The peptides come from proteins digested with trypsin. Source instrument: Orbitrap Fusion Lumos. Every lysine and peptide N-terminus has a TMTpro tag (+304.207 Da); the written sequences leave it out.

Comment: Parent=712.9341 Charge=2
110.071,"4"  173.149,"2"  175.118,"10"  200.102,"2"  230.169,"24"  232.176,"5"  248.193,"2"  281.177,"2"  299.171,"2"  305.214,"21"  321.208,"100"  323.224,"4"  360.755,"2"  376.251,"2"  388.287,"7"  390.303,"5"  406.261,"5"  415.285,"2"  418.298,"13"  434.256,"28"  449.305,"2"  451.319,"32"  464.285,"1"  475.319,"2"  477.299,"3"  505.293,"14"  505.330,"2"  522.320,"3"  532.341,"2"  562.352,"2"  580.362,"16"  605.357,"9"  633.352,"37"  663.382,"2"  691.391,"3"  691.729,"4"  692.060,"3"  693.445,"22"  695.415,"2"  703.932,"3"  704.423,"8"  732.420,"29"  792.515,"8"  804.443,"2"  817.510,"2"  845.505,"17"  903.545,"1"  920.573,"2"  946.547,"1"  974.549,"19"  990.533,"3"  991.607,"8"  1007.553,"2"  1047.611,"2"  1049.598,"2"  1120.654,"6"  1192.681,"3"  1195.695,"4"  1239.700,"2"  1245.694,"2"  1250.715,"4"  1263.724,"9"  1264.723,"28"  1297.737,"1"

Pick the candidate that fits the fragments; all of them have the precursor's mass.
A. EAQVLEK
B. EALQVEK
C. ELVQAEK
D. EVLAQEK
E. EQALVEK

Selected: A, EAQVLEK.

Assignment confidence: 99%
Fragment assignments: internal-AQ 200.102; internal-AQV 299.171; whole tag 305.214; a1 406.261; b1 434.256; y1 451.319; a2 477.299; b2 505.293; y2-18 562.352; y2 580.362; a3 605.357; b3 633.352; y3 693.445; precursor-18(2+) 703.932; precursor-17(2+) 704.423; b4 732.420; y4 792.515; a5 817.510; b5 845.505; y5-17 903.545; y5 920.573; a6 946.547; b6 974.549; y6 991.607